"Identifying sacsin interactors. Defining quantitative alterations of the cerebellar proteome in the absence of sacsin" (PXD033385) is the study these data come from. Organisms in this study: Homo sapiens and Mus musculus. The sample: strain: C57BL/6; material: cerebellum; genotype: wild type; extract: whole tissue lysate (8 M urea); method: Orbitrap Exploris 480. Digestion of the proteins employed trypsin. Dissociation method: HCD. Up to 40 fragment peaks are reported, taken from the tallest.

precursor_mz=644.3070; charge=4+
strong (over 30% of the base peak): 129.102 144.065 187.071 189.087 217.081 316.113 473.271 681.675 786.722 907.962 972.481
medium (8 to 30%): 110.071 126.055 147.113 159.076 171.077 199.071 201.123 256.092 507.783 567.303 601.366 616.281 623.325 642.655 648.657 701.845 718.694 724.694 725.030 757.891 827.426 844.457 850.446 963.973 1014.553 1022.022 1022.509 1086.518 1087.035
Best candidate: DTGEEVEDGKIEEEGLNEKPGTAK
Chance of being right: 99%
Molecular formula: C106H172N28O46
Calculated mass: 2573.1981 Da
Precursor error: +0.3 ppm
Explained intensity: 78%
Bonds covered: 12 of 23
Protein: High mobility group nucleosome-binding domain-containing protein 5 (Hmgn5, Q9JL35)
Position in protein: 143-166
Protein's organism: Mus musculus
Observed mass: 2573.199 Da
Order not fixed by the main ion series: D1-T2, G3-E4, G9-K10, I11-E14, G15-L16, N17-E18, P20-A23
Fragment assignments:
189.087 a2
187.071 GE internal
217.081 b2
972.481 y18++
473.271 y5
786.722 y22+++
316.113 GEE internal
129.102 y1-H2O
681.675 y19+++
907.962 y17++
844.457 y8
256.092 b3-H2O
159.076 TG internal
725.030 y20+++ isotope
199.071 b2-H2O
1022.022 y19++
757.891 y14++
147.113 y1
648.657 y18+++
963.973 y18-NH3++
1014.553 y10
201.123 y2-NH3
850.446 y16++
507.783 y10++
724.694 y20+++
827.426 y8-NH3
567.303 y16+++
601.366 y6